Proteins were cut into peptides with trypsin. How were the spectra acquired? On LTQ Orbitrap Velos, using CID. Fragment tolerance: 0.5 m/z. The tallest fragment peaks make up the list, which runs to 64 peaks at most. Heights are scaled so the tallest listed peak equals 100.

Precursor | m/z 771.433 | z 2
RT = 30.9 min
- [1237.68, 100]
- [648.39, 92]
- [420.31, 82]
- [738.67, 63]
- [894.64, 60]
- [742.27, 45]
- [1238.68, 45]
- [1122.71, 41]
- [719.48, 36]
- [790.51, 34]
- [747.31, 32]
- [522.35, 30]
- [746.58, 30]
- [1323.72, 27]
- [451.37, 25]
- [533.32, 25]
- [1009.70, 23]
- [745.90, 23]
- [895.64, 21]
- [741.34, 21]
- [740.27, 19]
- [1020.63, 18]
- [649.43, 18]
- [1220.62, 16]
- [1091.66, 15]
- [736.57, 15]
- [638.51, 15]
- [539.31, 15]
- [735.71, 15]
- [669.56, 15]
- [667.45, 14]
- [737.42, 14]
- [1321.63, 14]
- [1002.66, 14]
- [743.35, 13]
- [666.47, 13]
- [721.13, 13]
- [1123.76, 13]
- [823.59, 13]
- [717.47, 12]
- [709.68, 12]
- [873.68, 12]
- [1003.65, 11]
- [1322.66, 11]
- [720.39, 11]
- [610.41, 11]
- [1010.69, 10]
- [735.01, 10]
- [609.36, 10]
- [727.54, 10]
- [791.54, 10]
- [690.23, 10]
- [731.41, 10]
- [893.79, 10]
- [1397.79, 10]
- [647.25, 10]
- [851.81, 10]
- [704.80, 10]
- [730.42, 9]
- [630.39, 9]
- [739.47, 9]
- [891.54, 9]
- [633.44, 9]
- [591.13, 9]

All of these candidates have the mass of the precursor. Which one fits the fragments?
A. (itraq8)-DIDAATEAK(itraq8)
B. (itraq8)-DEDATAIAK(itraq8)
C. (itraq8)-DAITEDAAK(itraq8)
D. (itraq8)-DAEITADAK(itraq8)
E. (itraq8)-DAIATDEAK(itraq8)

A.

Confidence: 0.99
Explained peaks: 451.37 -> y1, 522.35 -> y2, 823.59 -> y5, 894.64 -> y6, 1009.70 -> y7, 1122.71 -> y8, 420.31 -> b1, 533.32 -> b2, 648.39 -> b3, 719.48 -> b4, 790.51 -> b5, 891.54 -> b6, 1020.63 -> b7, 1091.66 -> b8, 633.44 -> y3-H2O, 630.39 -> b3-H2O, 1002.66 -> b7-H2O, 649.43 -> b3 isotope, 720.39 -> b4 isotope, 791.54 -> b5 isotope, 895.64 -> y6 isotope, 1010.69 -> y7 isotope, 1123.76 -> y8 isotope